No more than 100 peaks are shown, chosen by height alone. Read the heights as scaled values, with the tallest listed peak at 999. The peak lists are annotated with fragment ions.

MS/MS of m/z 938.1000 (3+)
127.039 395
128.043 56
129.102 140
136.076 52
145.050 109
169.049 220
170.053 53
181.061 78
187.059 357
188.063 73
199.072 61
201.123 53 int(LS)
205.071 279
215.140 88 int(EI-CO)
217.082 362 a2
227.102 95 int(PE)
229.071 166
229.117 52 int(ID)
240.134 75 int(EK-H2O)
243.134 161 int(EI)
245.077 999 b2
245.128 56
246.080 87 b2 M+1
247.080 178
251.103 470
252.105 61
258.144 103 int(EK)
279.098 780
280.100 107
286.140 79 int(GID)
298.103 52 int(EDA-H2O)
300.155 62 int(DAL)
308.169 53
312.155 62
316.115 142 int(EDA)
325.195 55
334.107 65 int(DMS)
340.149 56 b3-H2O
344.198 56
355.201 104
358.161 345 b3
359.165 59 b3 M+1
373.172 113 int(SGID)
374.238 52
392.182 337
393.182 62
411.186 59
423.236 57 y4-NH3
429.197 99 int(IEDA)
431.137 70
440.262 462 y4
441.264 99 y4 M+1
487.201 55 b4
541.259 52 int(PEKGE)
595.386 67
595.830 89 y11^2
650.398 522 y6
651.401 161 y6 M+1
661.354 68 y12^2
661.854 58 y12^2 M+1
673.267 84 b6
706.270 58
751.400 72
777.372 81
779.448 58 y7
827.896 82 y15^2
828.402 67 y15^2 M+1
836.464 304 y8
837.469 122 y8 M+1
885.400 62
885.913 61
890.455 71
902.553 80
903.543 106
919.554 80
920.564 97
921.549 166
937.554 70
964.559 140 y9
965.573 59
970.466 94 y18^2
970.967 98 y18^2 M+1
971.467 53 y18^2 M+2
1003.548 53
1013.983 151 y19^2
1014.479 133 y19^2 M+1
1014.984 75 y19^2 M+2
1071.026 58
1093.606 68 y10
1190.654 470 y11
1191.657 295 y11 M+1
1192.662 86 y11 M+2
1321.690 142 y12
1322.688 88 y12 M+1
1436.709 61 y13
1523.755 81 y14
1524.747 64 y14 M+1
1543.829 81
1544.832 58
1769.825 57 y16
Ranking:
- DEIEDALSGIDMSDMPEKGEPIPARP, 90%
Modifications: none
Elemental formula: C118H190N30O45S2
Theoretical neutral mass: 2811.2943 Da
Error: -5.7 ppm
Backbone bonds with an ion: 18 of 25
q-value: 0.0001
Protein match: Uncharacterized protein (AA0117_g12469, A0A177DDF5)
Location: 53-78
Neutral mass: 2811.278 Da
Termini: one end was not made by the enzyme

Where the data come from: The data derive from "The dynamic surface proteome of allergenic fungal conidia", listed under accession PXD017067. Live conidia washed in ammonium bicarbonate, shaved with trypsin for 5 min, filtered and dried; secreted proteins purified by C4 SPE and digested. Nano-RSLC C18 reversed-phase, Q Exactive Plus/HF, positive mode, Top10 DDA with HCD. Sample details: organism: Alternaria alternata; material: resting conidia. Peptides were generated by digestion with trypsin.